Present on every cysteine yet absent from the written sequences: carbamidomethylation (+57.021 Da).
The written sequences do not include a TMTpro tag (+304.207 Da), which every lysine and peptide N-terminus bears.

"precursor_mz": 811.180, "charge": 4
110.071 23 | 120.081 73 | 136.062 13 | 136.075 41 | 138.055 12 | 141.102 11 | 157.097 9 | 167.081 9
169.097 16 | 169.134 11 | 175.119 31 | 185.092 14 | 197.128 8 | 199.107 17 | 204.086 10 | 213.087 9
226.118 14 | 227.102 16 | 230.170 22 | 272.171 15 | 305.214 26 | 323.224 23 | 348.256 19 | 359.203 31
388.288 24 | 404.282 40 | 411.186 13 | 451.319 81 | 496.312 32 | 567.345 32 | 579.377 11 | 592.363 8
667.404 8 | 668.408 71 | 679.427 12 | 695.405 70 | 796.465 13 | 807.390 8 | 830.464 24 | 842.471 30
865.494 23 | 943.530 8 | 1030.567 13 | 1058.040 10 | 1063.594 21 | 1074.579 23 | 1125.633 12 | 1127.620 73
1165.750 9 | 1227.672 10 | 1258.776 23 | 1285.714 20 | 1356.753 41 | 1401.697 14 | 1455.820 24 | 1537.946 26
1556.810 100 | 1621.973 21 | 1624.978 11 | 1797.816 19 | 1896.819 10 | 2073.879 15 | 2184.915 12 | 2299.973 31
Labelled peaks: 120.08: immonium F, 175.12: y1, 305.21: intact tag, 359.20: y3, 496.31: b5-H3PO4++, 668.41: y6, 679.43: b9-H3PO4++, 796.47: y7, 943.53: y8, 1030.57: y9, 1058.04: b17++, 1127.62: y10, 1258.78: b8-H3PO4, 1285.71: b7, 1356.75: b8, 1455.82: b9
Candidates:
- GAKGS(+79.97)PVAVGNSGAGTDPSFQPVLPSR, probability 0.90
Modified residues: phosphorylation on S5
Intensity explained: 33%
Bonds covered: 10 of 26
From protein: AT hook, DNA binding motif, containing 1 (Ahdc1, D4A5R3)
Location: 887-913
Taxon: Rattus norvegicus
Observed mass: 3240.691 Da
Order not fixed by the main ion series: G1-V7, G10-D17, P22-L24, P25-S26

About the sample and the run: Sample organism: Rattus norvegicus. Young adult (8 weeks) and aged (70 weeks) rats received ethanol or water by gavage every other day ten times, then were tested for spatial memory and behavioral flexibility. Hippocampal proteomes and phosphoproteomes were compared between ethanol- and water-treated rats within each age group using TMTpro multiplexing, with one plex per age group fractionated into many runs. Conditions of this sample: material: hippocampus; time: aged (70 weeks old at start); extract: phosphopeptide enrichment; tmt mix: ethanol gavage and water gavage rats; fraction: 4. Digestion protease: trypsin. These spectra were measured on Q Exactive HF.